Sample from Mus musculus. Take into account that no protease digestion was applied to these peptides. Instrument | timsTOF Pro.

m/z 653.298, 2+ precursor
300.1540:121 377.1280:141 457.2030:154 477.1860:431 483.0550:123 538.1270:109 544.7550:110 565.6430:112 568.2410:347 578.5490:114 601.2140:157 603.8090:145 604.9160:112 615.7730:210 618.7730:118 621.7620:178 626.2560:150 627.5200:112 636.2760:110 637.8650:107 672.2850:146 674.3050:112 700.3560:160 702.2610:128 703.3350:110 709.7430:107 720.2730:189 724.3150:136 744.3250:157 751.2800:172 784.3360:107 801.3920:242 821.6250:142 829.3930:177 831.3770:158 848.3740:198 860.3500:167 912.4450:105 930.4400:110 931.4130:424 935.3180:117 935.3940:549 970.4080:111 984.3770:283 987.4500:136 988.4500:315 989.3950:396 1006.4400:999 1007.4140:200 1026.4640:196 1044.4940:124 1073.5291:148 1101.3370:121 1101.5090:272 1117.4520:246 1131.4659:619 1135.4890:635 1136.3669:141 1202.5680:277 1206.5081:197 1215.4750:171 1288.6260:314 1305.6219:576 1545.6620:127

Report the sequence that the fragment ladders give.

The precursor's neutral mass is 1304.581 Da, given m/z 653.298 and charge 2+.

y series, read from the C-terminus, starting from water plus a proton (19.018):
y? 477.1860: +458.1682 = an unresolved gap
y? 720.2730: +243.0870 = perhaps D + Q, or E + N, or G + W (order unknown)
y? 848.3740: +128.1010 = K
y? 935.3940: +87.0200 = S
y? 1006.4400: +71.0460 = A
y? 1135.4890: +129.0490 = E
y? 1206.5081: +71.0191 = A
From the final y ion to the full peptide (MH+): 99.08 = V

Stepping through the b ions from the N-terminus, beginning from a proton (1.007):
b? 300.1540: +299.1467 = perhaps L/I + W (order unknown)
b? 700.3560: +400.2020 = an unresolved gap
b? 829.3930: +129.0370 = E
b? 930.4400: +101.0470 = T
b? 987.4500: +57.0100 = G
b? 1101.5090: +114.0590 = a gap consistent with N, or G + G
Going from the last b ion to the whole peptide (MH+ minus water): 186.07 = perhaps W, or A + D, or E + G (order unknown)

Across the two ladders, b 700.3560 to the complement of y 720.2730: 114.03 = N

Putting the steps together: VAEASKNETG{114.0590}{186.07}. This is not a full sequence.

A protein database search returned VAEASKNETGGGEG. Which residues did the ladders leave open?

114.0590 = GG (calculated 114.043)
186.07 = EG (calculated 186.064)
The whole peptide comes to 1304.584 Da, against 1304.581 measured.

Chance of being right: 0.99
Assigned peaks:
477.1860,y6
720.2730,y8
848.3740,y9
935.3940,y10
1006.4400,y11
1135.4890,y12
568.2410,y12²⁺
1206.5081,y13
300.1540,b3
700.3560,b7
829.3930,b8
930.4400,b9
987.4500,b10
1044.4940,b11
1101.5090,b12
615.7730,b13²⁺
702.2610,y8-H2O
988.4500,y11-H2O
989.3950,y11-NH3
1117.4520,y12-H2O
912.4450,b9-H2O
1026.4640,b11-H2O